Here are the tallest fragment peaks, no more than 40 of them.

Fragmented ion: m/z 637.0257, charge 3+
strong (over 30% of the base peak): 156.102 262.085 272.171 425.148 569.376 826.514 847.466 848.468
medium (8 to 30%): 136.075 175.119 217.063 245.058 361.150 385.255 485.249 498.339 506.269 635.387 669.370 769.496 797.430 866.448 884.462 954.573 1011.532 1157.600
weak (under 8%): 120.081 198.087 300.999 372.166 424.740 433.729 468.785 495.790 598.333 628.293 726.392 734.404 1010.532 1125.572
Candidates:
1) FSHILAGASAQGK[Lactyl]ALLPR, probable
Modified residues: lactylation on K13 | Calculated mass: 1908.0581 Da | Share of listed intensity explained: 44% | Cleavages seen: 15 of 17 | Protein match: Electron transfer flavoprotein subunit alpha (LOC113206140, A0A9C6TWW6) | Measured neutral mass: 1908.055 Da | Order taken from the database: F1-H3
Fragment matches: 120.081 imm(F); 175.119 y1; 272.171 y2; 372.166 b3; 385.255 y3; 433.729 b9-H2O++; 485.249 b4; 498.339 y4; 569.376 y5; 598.333 b5; 669.370 b6; 726.392 b7; 769.496 y6; 797.430 b8; 826.514 y7; 866.448 b9-H2O; 884.462 b9; 954.573 y8

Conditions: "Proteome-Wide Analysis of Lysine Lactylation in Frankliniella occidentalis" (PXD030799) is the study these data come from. Sample source (organism): Frankliniella sp. BIOUG14947-G11. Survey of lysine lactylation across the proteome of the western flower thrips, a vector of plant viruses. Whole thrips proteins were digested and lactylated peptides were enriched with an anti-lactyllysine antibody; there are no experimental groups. The sample: material: whole insect; extract: anti-lactyllysine immunoaffinity enrichment. Enzyme: trypsin. The peptide ions were fragmented by HCD; the mass spectrometer was Q Exactive HF.